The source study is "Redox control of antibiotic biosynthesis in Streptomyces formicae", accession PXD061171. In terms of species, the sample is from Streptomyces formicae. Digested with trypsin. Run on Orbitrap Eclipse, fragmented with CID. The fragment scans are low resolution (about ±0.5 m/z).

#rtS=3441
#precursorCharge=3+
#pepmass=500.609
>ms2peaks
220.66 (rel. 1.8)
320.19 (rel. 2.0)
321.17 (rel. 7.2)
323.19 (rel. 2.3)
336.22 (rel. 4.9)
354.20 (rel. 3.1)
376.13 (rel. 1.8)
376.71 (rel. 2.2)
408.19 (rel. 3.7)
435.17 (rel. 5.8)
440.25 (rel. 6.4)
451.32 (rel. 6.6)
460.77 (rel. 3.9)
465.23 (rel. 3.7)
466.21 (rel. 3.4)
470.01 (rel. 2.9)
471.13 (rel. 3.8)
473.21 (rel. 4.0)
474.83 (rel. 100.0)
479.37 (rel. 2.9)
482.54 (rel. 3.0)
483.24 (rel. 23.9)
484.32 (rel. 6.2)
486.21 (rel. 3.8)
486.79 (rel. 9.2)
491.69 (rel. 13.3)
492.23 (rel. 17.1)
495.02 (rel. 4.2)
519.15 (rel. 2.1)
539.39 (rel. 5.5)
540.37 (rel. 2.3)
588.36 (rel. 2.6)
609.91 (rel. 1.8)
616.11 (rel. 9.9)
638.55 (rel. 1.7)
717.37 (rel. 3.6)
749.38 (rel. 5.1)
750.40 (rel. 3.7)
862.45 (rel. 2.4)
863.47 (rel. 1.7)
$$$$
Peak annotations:
440.25  y4
539.39  y5 +V
483.24  y9^2+
749.38  b4
862.45  b5 +I
540.37  y5 isotope
863.47  b5 isotope
Proposed peptide: [TMTpro]-DDVDIVVHAGR
Certainty: 99%
Formula: C58[13C]7H107N17[15N]2O21
Backbone bonds with an ion: 5 of 10
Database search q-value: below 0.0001
Organism: Streptomyces formicae
Precursor neutral mass: 1498.805 Da